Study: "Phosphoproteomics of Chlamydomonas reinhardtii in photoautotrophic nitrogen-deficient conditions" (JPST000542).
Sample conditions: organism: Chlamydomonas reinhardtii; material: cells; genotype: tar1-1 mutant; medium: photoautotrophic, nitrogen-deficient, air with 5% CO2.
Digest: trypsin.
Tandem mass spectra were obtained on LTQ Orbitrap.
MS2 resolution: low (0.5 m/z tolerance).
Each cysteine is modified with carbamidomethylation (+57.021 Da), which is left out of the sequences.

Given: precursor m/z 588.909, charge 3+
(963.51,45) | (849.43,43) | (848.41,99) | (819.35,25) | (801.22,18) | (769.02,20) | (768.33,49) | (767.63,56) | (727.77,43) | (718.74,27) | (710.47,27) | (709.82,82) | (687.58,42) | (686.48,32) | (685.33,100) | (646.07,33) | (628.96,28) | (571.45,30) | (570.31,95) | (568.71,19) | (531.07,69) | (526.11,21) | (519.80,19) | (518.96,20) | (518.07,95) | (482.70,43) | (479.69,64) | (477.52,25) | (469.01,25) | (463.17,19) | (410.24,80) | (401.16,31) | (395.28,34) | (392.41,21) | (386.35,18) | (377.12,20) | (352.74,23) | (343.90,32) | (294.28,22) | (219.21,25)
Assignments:
ion	m/z
y2+ +FK	294.28
y4+ +YL	570.31
y5+ +D	685.33
y6+ +Y	848.41
y7+ +D	963.51
y7++	482.70
y10++ +PDD	646.07
y11++ +K	709.82
b3-H3PO4+	377.12
b6-H3PO4++	352.74
b7-H3PO4+	819.35
b7-H3PO4++	410.24
b11-H3PO4++	687.58
y4+ isotope	571.45
y5+ isotope	686.48
y6+ isotope	849.43
Peptide matches:
#1 (+42.01)-S(+79.97)HKPDDDYDYLFK (confidence 99%)
Mods: acetylation on the N-terminus and phosphorylation on S1 | Monoisotopic mass: 1763.7080 Da | Share of listed intensity explained: 50% | Cleavages seen: 7 of 12 | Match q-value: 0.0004 | Precursor neutral mass: 1763.705 Da | Order not fixed by the main ion series: S1-H2, P4-D6, Y10-L11, F12-K13